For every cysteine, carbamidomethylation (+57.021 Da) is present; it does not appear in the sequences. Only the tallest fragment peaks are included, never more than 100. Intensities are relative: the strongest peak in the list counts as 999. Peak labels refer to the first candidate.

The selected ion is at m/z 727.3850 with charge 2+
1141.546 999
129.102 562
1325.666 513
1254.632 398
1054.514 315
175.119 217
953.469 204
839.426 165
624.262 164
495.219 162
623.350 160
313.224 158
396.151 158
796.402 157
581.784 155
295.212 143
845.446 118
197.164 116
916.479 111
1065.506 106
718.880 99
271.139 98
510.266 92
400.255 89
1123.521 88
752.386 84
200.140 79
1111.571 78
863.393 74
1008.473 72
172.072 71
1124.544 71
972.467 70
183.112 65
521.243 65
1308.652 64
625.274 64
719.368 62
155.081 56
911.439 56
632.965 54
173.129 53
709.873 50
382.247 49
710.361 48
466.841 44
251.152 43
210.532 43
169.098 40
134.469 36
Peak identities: 175.119 [y1], 183.112 [b2-NH3], 200.140 [b2], 295.212 [b3-H2O], 313.224 [b3], 382.247 [b4-H2O], 400.255 [b4], 510.266 [y4], 623.350 [y5], 752.386 [y6], 839.426 [y7], 953.469 [y8], 1054.514 [y9], 1141.546 [y10], 1254.632 [y11], 1308.652 [y12-NH3], 1325.666 [y12]
Candidate: KAISTNSELSTFR [99%]
PTMs: none
Molecular formula: C62H104N18O22
Error: -1.2 ppm
Matched intensity: 54%
Bond coverage: 10 of 12
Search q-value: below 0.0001
Taxon: Homo sapiens
Observed mass: 1452.755 Da

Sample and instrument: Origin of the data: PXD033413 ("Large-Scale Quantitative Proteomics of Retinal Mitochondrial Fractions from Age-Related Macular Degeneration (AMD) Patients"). The sample material stems from Homo sapiens. Experimental condition: material: retinal pigment epithelium, organelle-enriched fraction; clinical group: no AMD (Minnesota Grading System stage 1). Proteins were cut into peptides with trypsin. Instrument | Orbitrap Fusion Lumos.